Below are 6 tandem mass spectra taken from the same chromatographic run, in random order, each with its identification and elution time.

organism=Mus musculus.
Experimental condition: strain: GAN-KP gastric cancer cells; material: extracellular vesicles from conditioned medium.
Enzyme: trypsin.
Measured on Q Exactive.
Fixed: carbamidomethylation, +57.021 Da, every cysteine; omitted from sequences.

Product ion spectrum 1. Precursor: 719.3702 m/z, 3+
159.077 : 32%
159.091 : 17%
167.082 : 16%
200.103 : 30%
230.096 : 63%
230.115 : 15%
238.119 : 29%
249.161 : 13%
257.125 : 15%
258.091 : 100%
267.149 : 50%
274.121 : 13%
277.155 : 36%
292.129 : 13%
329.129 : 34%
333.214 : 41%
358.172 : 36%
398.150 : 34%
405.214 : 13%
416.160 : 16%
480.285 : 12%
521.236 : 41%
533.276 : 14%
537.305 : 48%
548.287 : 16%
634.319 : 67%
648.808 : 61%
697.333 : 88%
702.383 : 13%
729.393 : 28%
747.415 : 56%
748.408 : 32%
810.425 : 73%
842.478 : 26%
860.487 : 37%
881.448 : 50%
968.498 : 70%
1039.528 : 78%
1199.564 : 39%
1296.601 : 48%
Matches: {"TGAQYILLPCASALCGFSVK": "very high, 99%"}
Peak annotations:
  159.077 b2
  200.103 AQ internal
  230.096 PC-CO internal
  230.115 b3
  249.161 YI-CO internal
  257.125 GAQ internal
  258.091 PC internal
  274.121 LC internal
  277.155 YI internal
  292.129 QY internal
  329.129 PCA internal
  333.214 y3
  358.172 b4
  405.214 QYI internal
  416.160 PCAS internal
  480.285 y4
  521.236 b5
  537.305 y5
  634.319 b6
  648.808 y12²⁺
  697.333 y6
  729.393 b7-H2O
  747.415 b7
  810.425 y7
  842.478 b8-H2O
  860.487 b8
  881.448 y8
  968.498 y9
  1039.528 y10
  1199.564 y11
  1296.601 y12
Recorded at 62.7 min

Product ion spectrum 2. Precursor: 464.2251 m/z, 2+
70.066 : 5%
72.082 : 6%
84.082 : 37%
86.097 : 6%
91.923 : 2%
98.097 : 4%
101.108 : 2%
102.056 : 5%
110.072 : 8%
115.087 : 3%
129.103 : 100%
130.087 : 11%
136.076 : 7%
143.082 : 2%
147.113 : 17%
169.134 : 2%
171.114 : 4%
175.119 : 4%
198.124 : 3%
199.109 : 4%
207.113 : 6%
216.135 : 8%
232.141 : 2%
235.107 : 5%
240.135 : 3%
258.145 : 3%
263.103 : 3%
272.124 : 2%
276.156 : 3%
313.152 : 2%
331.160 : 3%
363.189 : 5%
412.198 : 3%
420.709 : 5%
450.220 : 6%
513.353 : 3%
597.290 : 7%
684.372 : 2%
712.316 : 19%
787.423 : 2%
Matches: {"SKDFSSEK": "very high, 99%"}
Peak annotations:
  84.082 immonium K-NH3
  101.108 immonium K
  102.056 immonium E
  129.103 y1-H2O
  130.087 y1-NH3
  147.113 y1
  198.124 b2-H2O
  199.109 b2-NH3
  216.135 b2
  258.145 y2-H2O
  276.156 y2
  313.152 b3-H2O
  331.160 b3
  363.189 y3
  412.198 y7-NH3²⁺
  420.709 y7²⁺
  450.220 y4
  597.290 y5
  712.316 y6
Recorded at 5.4 min

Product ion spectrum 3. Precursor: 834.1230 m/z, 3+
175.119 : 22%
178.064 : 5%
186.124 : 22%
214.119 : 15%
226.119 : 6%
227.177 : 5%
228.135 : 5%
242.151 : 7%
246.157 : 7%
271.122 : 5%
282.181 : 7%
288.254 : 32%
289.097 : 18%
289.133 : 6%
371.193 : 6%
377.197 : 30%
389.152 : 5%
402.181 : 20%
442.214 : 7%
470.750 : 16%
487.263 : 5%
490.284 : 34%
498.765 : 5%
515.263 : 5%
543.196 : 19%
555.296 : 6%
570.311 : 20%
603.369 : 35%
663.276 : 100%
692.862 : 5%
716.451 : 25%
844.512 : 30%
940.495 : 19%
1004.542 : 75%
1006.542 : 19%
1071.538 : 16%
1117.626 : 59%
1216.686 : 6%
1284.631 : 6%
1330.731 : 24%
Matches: {"KCPALLQEMVNVICQLIIMAR": "very high, 99%"}
Peak annotations:
  175.119 y1
  186.124 VN-CO internal
  214.119 VN internal
  227.177 LL internal
  242.151 LQ internal
  246.157 y2
  271.122 b2-H2O
  282.181 PAL internal
  289.097 CQ internal
  289.133 b2
  371.193 LQE internal
  377.197 y3
  389.152 QEM internal
  402.181 ICQ internal
  442.214 CPAL internal
  470.750 b8²⁺
  490.284 y4
  515.263 ICQL internal
  570.311 b5
  603.369 y5
  716.451 y6
  844.512 y7
  940.495 b8
  1004.542 y8
  1071.538 b9
  1117.626 y9
  1216.686 y10
  1284.631 b11
  1330.731 y11
Recorded at 95.7 min

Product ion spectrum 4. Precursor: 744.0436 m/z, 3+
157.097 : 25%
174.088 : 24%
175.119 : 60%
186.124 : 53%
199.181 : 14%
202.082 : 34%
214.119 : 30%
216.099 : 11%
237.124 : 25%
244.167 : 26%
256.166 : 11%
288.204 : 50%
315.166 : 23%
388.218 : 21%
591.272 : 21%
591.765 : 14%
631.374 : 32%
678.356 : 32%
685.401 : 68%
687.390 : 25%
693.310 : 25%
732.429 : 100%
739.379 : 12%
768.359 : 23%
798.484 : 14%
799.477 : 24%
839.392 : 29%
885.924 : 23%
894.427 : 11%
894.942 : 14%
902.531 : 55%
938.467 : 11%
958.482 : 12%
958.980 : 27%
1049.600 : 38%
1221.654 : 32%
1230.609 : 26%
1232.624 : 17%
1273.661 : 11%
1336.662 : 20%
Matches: {"NSLKEANHDGDFGITLTELR": "very high, 99%"}
Peak annotations:
  174.088 a2
  175.119 y1
  202.082 b2
  288.204 y2
  315.166 b3
  591.272 b11²⁺
  631.374 y5
  693.310 b13²⁺
  732.429 y6
  739.379 b7-H2O
  885.924 y16-NH3²⁺
  902.531 y8
  958.482 y17²⁺
  958.980 y17²⁺ 13C
  1049.600 y9
  1221.654 y11
  1336.662 y12
Recorded at 39.2 min

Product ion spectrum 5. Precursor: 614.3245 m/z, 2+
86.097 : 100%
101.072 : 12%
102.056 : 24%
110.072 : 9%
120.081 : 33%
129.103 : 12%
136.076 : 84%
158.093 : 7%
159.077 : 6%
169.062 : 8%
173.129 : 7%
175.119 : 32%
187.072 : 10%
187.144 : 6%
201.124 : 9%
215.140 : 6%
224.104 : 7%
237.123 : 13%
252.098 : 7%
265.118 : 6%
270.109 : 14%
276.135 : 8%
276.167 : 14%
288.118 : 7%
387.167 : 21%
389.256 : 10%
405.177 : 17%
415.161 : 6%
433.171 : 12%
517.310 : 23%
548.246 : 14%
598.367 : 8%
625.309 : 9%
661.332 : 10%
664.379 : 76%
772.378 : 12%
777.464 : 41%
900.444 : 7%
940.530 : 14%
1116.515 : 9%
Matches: {"EGTYLFQLTR": "very high, 99%"}
Peak annotations:
  86.097 immonium L/I
  101.072 immonium Q
  102.056 a1
  120.081 immonium F
  136.076 immonium Y
  158.093 y1-NH3
  159.077 a2
  169.062 b2-H2O
  175.119 y1
  187.072 b2
  187.144 LT-CO internal
  215.140 LT internal
  237.123 TY-CO internal
  265.118 TY internal
  270.109 b3-H2O
  276.135 FQ internal
  276.167 y2
  288.118 b3
  433.171 b4-H2O
  517.310 y4
  664.379 y5
  777.464 y6
  940.530 y7
Recorded at 43.2 min

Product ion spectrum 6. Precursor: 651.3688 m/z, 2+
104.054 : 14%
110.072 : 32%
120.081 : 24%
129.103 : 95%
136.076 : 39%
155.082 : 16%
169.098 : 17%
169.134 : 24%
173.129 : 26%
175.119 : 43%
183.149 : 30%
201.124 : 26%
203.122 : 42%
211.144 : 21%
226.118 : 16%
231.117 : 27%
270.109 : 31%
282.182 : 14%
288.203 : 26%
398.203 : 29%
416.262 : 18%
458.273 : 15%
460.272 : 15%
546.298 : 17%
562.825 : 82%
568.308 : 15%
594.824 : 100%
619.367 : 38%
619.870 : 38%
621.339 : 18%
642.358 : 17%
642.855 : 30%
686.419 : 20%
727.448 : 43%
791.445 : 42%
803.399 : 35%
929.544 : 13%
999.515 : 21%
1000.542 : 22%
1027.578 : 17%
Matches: {"LPGDKGLVLM(+15.99)SR": "very high, 99%"}
Peak annotations:
  104.054 immonium M
  175.119 y1
  183.149 a2
  211.144 b2
  270.109 PGD internal
  398.203 PGDK internal
  458.273 y4-CH4SO
  460.272 y8²⁺
  546.298 y10²⁺
  562.825 y11-CH4SO²⁺
  568.308 b6
  594.824 y11²⁺
  619.367 precursor-CH4SO²⁺
  619.870 precursor-CH4SO²⁺ 13C
  621.339 y5
  642.358 precursor-H2O²⁺
  642.855 precursor-NH3²⁺
  727.448 y7-CH4SO
  791.445 y7
Recorded at 22.9 min